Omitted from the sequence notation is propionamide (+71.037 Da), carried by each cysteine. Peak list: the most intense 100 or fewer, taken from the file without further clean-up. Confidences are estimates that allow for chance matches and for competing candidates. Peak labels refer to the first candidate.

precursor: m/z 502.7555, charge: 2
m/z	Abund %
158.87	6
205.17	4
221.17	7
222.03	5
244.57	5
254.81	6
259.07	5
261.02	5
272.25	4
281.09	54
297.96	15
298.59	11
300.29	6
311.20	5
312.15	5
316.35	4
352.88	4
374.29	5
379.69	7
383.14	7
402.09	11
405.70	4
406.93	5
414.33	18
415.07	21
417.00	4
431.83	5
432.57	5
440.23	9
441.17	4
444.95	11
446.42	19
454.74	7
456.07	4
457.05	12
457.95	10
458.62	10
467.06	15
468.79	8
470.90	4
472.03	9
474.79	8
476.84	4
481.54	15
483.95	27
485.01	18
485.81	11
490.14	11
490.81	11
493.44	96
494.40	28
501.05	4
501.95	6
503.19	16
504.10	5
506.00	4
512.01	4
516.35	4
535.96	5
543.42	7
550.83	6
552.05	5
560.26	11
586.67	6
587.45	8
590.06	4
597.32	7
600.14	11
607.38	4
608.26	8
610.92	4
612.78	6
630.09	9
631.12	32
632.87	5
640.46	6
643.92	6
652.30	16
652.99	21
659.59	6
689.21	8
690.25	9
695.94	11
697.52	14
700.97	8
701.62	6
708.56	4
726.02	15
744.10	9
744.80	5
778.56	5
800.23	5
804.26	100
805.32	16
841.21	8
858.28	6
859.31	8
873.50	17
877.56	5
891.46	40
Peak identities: 158.87 (W immonium), 261.02 (y2), 281.09 (y4^2), 297.96 (b3-H2O), 444.95 (b4), 493.44 (precursor-H2O^2), 560.26 (y4), 631.12 (b5), 689.21 (y5), 744.10 (b6), 804.26 (y6), 805.32 (y6 13C), 841.21 (b7-NH3), 858.28 (b7), 891.46 (y7)
First choice: LSDEWLNK
Confidence in the match: 99%
Formula: C45H69N11O15; Theoretical neutral mass: 1003.4975 Da; Mass error: -1.0 ppm; Share of listed intensity explained: 37%; Backbone bonds with an ion: 7 of 7; From protein: proton-translocating NAD(P)(+) transhydrogenase (Defa_25090, A0ABQ0EBQ5); Species: Desulfovibrio falkowii; Order not fixed by the main ion series: none

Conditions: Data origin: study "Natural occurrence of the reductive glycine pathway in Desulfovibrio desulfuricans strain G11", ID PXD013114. Source species: Desulfovibrio falkowii. Sample details: strain: G11 (DSM 7057); material: cells; medium: heterotrophic (acetate/H2/CO2/sulphate); time: late exponential phase. Digestion: trypsin. The fragmentation method was CID, and the measurements were made on LTQ Orbitrap. Fragments were measured at unit resolution, so match them within 0.5 m/z.